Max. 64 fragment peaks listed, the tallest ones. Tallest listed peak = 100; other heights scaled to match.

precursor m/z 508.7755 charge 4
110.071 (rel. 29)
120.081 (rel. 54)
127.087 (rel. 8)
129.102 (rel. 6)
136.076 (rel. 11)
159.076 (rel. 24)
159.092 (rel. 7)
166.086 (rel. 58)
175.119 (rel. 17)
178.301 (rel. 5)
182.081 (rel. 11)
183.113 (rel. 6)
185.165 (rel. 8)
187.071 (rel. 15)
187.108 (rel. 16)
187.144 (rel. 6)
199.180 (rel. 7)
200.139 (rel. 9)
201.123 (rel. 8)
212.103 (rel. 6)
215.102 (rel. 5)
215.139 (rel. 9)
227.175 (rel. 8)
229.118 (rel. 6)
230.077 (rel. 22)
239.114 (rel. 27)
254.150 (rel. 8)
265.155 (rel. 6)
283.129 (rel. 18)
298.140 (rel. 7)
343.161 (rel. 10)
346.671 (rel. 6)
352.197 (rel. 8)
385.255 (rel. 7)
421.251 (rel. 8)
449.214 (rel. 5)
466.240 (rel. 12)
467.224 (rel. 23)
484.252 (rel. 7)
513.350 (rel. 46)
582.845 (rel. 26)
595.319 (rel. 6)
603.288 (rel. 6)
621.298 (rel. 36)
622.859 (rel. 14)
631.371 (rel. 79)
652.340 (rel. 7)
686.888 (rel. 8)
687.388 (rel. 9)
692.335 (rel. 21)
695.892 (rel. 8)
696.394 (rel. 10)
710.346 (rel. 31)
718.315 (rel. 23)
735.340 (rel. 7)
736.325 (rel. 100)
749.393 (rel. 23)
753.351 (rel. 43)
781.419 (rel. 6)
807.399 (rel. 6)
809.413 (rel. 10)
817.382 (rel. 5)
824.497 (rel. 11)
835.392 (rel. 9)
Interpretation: DALDNIEPPSRPVDKPLR
Assignment confidence: 0.90
PTMs: none
Mass error: -1.0 ppm
Bonds covered: 8 of 17
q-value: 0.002
Ions assigned: 631.371 y11^2, 513.350 y4, 582.845 y10^2, 159.076 a2, 175.119 y1, 187.071 b2, 622.859 y11-17^2, 824.497 y7, 696.394 y12^2 iso1, 343.161 int(LDN), 687.388 y12-18^2 iso1, 421.251 y11^3, 686.888 y12-18^2, 695.892 y12^2, 385.255 y3, 652.340 int(PSRPVD)

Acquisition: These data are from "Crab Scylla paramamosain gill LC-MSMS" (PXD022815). The biological material was derived from Scylla paramamosain. Peptides were generated by digestion with trypsin. Mass spectrometer: Orbitrap Fusion Lumos. Fragmentation method: HCD.